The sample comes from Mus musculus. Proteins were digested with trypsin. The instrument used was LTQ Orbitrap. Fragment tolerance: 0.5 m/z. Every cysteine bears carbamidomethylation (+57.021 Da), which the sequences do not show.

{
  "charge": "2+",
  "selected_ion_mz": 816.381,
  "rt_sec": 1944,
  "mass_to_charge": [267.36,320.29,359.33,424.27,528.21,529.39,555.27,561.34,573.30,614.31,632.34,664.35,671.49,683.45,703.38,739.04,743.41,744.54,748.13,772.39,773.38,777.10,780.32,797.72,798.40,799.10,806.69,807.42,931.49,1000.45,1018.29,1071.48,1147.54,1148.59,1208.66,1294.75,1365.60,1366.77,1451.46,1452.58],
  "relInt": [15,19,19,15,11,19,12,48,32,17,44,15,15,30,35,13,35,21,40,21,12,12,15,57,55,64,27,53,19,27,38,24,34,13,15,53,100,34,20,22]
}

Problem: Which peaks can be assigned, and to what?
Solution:
424.27 → y3 +QDR[Label:13C(6)]
561.34 → y4 +H
632.34 → y5 +A
703.38 → y6 +A
931.49 → y8 +DL
1147.54 → y10 +ES
1294.75 → y11 +F
1365.60 → y12 +A
683.45 → y12^2
748.13 → y13^2 +E
614.31 → b5
1000.45 → b9
1071.48 → b10 +A
1208.66 → b11 +H
739.04 → y13-18^2
320.29 → b3-18
798.40 → b7-18 or y7-18
807.42 → precursor-18^2
1148.59 → y10 M+1
1366.77 → y12 M+1

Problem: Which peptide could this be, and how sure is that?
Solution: HEAFESDLAAHQDR[Label:13C(6)]
Certainty: 0.99

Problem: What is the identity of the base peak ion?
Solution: Peak at m/z 1365.60, assigned y12: the last 12 residues (AFESDLAAHQDR), charge 1+.